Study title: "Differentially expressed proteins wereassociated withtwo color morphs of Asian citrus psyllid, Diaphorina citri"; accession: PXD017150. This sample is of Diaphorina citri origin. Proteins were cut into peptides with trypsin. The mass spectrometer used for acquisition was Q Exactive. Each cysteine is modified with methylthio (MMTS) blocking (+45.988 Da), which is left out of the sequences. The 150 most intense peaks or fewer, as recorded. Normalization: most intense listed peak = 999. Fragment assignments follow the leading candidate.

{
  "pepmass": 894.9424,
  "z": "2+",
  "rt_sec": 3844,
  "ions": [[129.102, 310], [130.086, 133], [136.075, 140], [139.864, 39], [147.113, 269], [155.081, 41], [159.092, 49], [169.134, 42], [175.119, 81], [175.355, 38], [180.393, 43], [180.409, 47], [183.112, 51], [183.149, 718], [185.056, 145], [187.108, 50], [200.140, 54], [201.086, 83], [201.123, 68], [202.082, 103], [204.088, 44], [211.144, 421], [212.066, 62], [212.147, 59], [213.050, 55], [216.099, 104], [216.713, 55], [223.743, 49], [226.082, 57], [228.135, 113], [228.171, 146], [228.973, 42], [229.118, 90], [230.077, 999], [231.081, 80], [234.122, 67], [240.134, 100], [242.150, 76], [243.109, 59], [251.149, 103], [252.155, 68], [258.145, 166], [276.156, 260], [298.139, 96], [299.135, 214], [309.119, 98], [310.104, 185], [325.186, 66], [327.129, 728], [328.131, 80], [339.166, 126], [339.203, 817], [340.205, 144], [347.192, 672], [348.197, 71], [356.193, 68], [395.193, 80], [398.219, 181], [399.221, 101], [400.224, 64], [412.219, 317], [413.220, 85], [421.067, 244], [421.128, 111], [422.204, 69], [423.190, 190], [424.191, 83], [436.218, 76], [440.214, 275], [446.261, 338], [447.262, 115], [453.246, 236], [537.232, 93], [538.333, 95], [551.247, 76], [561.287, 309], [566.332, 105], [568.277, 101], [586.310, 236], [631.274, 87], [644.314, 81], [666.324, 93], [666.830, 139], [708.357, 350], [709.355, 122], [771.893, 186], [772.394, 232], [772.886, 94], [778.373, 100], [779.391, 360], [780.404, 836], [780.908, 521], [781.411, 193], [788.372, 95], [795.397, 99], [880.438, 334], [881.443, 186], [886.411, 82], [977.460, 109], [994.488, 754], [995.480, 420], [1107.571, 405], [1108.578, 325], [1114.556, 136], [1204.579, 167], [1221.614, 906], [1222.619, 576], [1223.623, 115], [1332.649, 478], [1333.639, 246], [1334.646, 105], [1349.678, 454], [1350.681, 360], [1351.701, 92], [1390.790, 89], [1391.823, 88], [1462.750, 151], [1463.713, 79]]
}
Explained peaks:
  147.113 y1
  276.156 y2
  347.192 y3
  446.261 y4
  561.287 y5
  708.357 y6
  779.391 y7
  880.438 y8
  994.488 y9
  1107.571 y10
  1221.614 y11
  1349.678 y12
  1462.750 y13
  780.404 y14++
  230.077 b2
  327.129 b3
  440.214 b4
  568.277 b5
  795.397 b7
  129.102 y1-H2O
  130.086 y1-NH3
  258.145 y2-H2O
  977.460 y9-NH3
  1204.579 y11-NH3
  1332.649 y12-NH3
  666.324 y12-H2O++
  666.830 y12-NH3++
  771.893 y14-NH3++
  212.066 b2-H2O
  213.050 b2-NH3
  309.119 b3-H2O
  310.104 b3-NH3
  422.204 b4-H2O
  423.190 b4-NH3
  551.247 b5-NH3
  778.373 b7-NH3
  202.082 a2
  299.135 a3
  412.219 a4
  183.149 int. PL-CO
  200.140 int. NL-CO
  201.086 int. AE
  211.144 int. PL
  216.099 int. NT
  228.135 int. NL
  242.150 int. LQ
  243.109 int. QN
  325.186 int. NPL
  339.203 int. PLQ
  356.193 int. LQN
  453.246 int. NPLQ
  566.332 int. PLQNL
  212.147 int. PL isotope
  231.081 b2 isotope
  328.131 b3 isotope
  340.205 int. PLQ isotope
  348.197 y3 isotope
  413.220 a4 isotope
  424.191 b4-NH3 isotope
  447.262 y4 isotope
  709.355 y6 isotope
  772.394 y14-NH3++ isotope
  780.908 y14++ isotope
  781.411 y14++ 2nd isotope
  881.443 y8 isotope
  1108.578 y10 isotope
  1222.619 y11 isotope
  1223.623 y11 2nd isotope
  1350.681 y12 isotope
What it could be:
1. DNPLQNLNTAFDVAEK, 0.99
Modified residues: none
Calculated monoisotopic mass: 1787.8690 Da
Precursor error: +0.7 ppm
Explained intensity: 79%
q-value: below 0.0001
Protein match: Alpha-actinin, sarcomeric-like (LOC103506762, A0A1S3CWW5)
Location: 201-216
Protein's organism: Diaphorina citri
Measured neutral mass: 1787.870 Da
Order taken from the database: D1-N2